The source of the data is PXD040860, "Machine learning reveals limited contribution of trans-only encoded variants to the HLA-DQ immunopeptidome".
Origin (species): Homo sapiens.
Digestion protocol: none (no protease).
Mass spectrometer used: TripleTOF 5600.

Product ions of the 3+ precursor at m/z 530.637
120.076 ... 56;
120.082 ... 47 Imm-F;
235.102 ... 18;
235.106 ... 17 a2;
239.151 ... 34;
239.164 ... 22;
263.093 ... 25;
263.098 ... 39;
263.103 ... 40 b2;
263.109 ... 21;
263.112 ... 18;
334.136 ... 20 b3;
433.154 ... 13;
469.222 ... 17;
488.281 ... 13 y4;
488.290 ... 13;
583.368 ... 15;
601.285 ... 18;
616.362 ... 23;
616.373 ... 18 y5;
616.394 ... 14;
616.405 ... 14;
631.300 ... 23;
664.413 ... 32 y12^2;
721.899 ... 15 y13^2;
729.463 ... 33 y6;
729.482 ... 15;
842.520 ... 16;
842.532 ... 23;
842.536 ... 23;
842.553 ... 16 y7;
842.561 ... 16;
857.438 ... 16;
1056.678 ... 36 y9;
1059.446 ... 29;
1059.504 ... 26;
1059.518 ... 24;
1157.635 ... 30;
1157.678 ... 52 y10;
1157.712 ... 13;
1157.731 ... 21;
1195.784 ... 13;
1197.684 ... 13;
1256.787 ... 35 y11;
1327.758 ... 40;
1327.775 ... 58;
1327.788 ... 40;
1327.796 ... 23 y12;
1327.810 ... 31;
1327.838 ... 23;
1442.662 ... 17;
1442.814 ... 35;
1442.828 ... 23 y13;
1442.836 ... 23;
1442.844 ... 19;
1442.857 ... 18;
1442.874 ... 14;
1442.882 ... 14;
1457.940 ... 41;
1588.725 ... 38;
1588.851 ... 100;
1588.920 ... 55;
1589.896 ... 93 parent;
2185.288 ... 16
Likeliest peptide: FDAVTDVIIKNNLK - near certain
Mods: none | Chemical formula: C72H120N18O22 | Calculated mass: 1588.8825 Da | Share of listed intensity explained: 29% | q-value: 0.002 | Neutral mass: 1588.889 Da | Residues the ladder does not order: D6-V7, N11-K14